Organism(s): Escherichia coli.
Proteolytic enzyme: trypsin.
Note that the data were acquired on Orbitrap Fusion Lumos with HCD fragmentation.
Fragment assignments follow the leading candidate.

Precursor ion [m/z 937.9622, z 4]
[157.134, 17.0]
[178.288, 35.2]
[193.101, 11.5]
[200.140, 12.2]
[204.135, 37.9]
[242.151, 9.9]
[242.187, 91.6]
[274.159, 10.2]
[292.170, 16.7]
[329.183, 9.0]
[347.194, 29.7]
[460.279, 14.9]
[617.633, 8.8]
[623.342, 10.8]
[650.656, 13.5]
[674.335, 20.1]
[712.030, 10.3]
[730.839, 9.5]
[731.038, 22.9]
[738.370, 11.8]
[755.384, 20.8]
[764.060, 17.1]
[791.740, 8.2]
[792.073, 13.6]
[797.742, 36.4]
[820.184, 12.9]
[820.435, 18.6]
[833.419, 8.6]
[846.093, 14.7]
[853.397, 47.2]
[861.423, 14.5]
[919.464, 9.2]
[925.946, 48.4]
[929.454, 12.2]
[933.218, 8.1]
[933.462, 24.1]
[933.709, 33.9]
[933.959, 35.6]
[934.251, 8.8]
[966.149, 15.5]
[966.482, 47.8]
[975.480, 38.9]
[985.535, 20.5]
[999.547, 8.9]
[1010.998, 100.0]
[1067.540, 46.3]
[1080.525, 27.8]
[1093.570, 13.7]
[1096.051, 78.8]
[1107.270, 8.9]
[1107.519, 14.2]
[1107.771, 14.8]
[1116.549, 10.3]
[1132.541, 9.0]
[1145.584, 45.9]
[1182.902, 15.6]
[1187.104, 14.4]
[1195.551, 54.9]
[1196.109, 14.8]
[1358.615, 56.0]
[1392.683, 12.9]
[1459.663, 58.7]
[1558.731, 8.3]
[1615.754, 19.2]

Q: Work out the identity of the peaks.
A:
mz,ion
204.135,y2
347.194,y3
460.279,y4
623.342,y5
738.370,y6
853.397,y7
966.482,y8
1080.525,y9
1195.551,y10
1358.615,y11
1459.663,y12
1558.731,y13
1615.754,y14
200.140,b2
755.384,b14++
861.423,b16++
925.946,b17++
617.633,b17+++
975.480,b18++
650.656,b18+++
1010.998,b19++
674.335,b19+++
1067.540,b20++
712.030,b20+++
1096.051,b21++
731.038,b21+++
1145.584,b22++
764.060,b22+++
1196.109,b23++
797.742,b23+++
966.149,b27+++
329.183,y3-H2O
1187.104,b23-H2O++
933.462,precursor-H2O++++
933.709,precursor-NH3++++
242.151,internal-ALG
933.959,precursor-NH3++++ isotope

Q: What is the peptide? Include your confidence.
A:
1. KAPTADLEDDRPSLPDEVALGVTYDNIDDYLE[Methyl]GK 0.90

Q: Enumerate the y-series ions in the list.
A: y2, y3, y4, y5, y6, y7, y8, y9, y10, y11, y12, y13 and y14.